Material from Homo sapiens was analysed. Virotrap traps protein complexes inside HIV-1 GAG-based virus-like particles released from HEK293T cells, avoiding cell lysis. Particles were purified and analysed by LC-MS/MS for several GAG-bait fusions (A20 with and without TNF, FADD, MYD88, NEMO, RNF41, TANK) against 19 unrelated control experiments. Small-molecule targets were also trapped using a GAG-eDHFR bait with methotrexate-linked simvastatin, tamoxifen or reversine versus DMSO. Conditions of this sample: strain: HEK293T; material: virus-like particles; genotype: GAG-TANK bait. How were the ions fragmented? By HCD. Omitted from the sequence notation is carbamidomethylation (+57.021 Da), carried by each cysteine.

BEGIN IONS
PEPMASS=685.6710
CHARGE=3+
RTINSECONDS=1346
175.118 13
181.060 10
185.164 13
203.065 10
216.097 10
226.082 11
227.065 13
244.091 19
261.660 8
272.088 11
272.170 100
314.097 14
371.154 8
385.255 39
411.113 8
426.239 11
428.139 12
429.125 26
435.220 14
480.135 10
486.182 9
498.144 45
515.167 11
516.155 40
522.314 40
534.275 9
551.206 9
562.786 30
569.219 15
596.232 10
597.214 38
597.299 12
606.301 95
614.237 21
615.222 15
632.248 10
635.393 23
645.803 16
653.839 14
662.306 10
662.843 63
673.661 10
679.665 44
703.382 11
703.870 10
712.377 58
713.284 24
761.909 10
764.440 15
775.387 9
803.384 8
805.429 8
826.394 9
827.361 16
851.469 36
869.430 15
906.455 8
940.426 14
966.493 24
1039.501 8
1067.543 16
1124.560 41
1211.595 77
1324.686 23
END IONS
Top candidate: QDSDSVVLSGTDSELHIPR, 99%
Matched intensity: 77%; From protein: TRAF family member-associated NF-kappa-B activator (TANK, Q92844); Residues: 376-394; Species: Homo sapiens; Measured neutral mass: 2053.991 Da; Order not fixed by the main ion series: Q1-D2, S3-D4
Marked peaks: 175.118 = y1; 203.065 = internal-DS; 216.097 = a2; 226.082 = b2-H2O; 227.065 = b2-NH3; 244.091 = b2; 261.660 = y4^2+; 272.170 = y2; 314.097 = b3-NH3; 385.255 = y3; 426.239 = y7^2+; 428.139 = b4-H2O; 429.125 = b4-NH3; 515.167 = b5-H2O; 516.155 = b5-NH3; 522.314 = y4; 534.275 = y9^2+; 562.786 = y10^2+; 597.299 = y11-H2O^2+; 606.301 = y11^2+; 614.237 = b6-H2O; 615.222 = b6-NH3; 632.248 = b6; 635.393 = y5; 653.839 = y12-H2O^2+; 662.843 = y12^2+; 679.665 = precursor-H2O^3+; 703.870 = y13-NH3^2+; 712.377 = y13^2+; 761.909 = y14^2+; 764.440 = y6; 805.429 = y15^2+; 826.394 = b8-H2O; 827.361 = b16-NH3^2+; 851.469 = y7; 906.455 = y17^2+; 966.493 = y8; 1067.543 = y9; 1124.560 = y10; 1211.595 = y11; 1324.686 = y12